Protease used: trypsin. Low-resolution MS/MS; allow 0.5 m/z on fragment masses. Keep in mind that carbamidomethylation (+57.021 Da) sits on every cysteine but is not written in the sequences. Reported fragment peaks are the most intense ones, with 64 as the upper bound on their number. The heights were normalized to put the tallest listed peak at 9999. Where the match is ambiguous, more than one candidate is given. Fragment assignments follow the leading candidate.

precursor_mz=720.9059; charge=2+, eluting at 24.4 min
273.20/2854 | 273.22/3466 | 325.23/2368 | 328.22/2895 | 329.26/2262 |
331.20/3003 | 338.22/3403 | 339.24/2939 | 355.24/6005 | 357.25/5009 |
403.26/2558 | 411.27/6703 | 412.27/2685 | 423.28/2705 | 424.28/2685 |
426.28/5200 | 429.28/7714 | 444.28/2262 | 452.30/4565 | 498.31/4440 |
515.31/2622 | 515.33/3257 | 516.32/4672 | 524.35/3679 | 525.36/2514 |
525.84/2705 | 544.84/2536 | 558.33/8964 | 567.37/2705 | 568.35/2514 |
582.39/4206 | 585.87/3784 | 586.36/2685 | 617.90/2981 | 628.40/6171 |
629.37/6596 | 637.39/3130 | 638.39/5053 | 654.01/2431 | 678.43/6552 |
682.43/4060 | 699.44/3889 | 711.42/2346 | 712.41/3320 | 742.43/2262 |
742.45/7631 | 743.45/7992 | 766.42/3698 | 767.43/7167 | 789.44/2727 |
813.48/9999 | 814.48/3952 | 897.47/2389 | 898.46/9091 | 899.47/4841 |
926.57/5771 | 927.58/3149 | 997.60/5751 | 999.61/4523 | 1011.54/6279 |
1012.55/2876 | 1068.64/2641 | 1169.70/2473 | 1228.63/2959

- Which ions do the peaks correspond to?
  558.33 = y5+; 629.37 = y6+ +A; 742.45 = y7+ +I; 813.48 = y8+ +A; 926.57 = y9+ +L; 997.60 = y10+ +A; 1068.64 = y11+ +A; 1169.70 = y12+ +T; 444.28 = b5+; 515.33 = b6+ +A; 628.40 = b7+ +L; 699.44 = b8+ +A; 617.90 = b13++; 403.26 = y4-H2O+; 525.84 = y11-H2O++; 355.24 = b4-H2O+; 426.28 = b5-H2O+; 814.48 = y8+ iso1; 927.58 = y9+ iso1

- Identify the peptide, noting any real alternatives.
    SAITAALAIAHTIST [99%]

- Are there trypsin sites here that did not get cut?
  No, none.

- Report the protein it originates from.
  Vacuolar arginine/histidine antiporter YPQ2 (YPQ2, Q06328), residues 144 to 158.